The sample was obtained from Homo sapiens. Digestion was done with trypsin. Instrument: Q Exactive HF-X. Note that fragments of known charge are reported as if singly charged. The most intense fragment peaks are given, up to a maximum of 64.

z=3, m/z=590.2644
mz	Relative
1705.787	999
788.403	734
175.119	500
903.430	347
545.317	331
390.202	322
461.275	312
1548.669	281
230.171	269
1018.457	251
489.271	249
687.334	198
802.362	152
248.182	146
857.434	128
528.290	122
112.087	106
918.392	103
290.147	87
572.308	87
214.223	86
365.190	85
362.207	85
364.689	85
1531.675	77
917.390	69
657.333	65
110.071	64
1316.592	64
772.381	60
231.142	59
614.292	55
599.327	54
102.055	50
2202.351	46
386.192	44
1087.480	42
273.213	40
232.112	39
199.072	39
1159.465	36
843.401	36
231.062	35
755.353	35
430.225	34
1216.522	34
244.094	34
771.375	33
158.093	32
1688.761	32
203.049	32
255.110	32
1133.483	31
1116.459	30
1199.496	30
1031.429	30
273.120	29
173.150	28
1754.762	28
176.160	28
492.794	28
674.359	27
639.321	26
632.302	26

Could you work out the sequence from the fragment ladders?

The precursor at m/z 590.2644, charge 3+, has a neutral mass of 1767.771 Da.

The y ions, taken from the C-terminus, build up from water plus a proton (19.018):
y1 175.119: +156.101 = R
y2 290.147: +115.028 = D
y4 545.317: +255.170 = a gap that could be R + V
y5 674.359: +129.042 = E
y6 788.403: +114.044 = N
y7 903.430: +115.027 = D
y8 1018.457: +115.027 = D
y9 1133.483: +115.026 = D
Remainder from the last y ion to MH+: 635.30 = an unassigned stretch

b ions read from the N-terminal end; the starting point is a proton (1.007):
b1 390.202: +389.195 = C(+57.02) with the terminal +229.16
b2 489.271: +99.069 = V

From b 489.271, y 1133.483 and the neutral mass: 147.03 = M(+15.99)

Reading, N- to C-terminus: (tmt)-C(cam)VM(ox)DDDNE[255.170]DR (unresolved stretches are given as masses).

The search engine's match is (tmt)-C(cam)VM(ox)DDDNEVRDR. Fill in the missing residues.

VR weighs 255.170, for the gap of 255.170.
The peptide's calculated mass is 1767.772 Da.

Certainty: 99%
Marked peaks: Imm-E = 102.055, Imm-R-NH3 = 112.087, y1-NH3 = 158.093, y1 = 175.119, intact tag = 230.171, int DD = 231.062, int NE = 244.094, y2-NH3 = 273.120, y2 = 290.147, a1 = 362.207, y6-NH3 2+ = 386.192, b1 = 390.202, a2 = 461.275, b2 = 489.271, y4-NH3 = 528.290, y4 = 545.317, b3-CH4SO = 572.308, y5-NH3 = 657.333, y5 = 674.359, b4-CH4SO = 687.334, y6-NH3 = 771.375, y6 = 788.403, b5-CH4SO = 802.362, y7 = 903.430, b6-CH4SO = 917.390, y8 = 1018.457, b7-CH4SO = 1031.429, y9-NH3 = 1116.459, y9 = 1133.483, y10-CH4SO = 1216.522